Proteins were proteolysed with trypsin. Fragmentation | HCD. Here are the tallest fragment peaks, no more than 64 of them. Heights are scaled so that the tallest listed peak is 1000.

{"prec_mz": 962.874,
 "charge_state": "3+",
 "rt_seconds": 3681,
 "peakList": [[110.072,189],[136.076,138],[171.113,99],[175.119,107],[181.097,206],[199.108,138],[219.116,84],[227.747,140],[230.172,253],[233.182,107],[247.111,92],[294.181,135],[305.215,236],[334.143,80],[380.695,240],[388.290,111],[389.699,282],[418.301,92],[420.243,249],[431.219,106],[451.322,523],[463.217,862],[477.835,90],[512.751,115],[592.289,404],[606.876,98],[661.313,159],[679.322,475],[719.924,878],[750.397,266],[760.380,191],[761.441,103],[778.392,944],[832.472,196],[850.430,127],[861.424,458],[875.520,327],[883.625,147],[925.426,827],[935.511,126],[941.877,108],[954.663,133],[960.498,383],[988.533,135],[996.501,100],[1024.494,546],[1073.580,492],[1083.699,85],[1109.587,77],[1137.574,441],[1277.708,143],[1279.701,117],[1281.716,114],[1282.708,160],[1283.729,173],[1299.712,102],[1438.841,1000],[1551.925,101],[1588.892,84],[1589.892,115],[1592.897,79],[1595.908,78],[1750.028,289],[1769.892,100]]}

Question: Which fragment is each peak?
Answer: 451.322 y1 | 883.625 y2 | 954.663 y3 | 477.835 y3++ | 1083.699 y4 | 606.876 y5++ | 1438.841 y7 | 719.924 y7++ | 1551.925 y8 | 1750.028 y10 | 875.520 y10++ | 420.243 b1 | 592.289 b3 | 679.322 b4 | 778.392 b5 | 925.426 b6 | 1024.494 b7 | 1137.574 b8 | 661.313 b4-H2O | 760.380 b5-H2O | 861.424 b6-CH4SO | 960.498 b7-CH4SO | 1073.580 b8-CH4SO | 750.397 a5 | 996.501 a7 | 1109.587 a8 | 171.113 int(PT-CO) | 181.097 int(PT-H2O) | 199.108 int(PT) | 219.116 int(VM[Oxidation]-CO) | 247.111 int(VM[Oxidation]) | 334.143 int(SVM[Oxidation]) | 988.533 int(PEEEAK[TMTpro]) | 305.215 cleaved tag

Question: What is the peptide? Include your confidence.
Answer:
- [TMTpro]-DGDSVM[Oxidation]VLPTIPEEEAK[TMTpro]K[TMTpro] (prob. 0.99)

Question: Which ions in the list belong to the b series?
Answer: b1, b3, b4, b5, b6, b7 and b8.

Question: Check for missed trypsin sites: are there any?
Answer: 1; cleavage was missed after K17.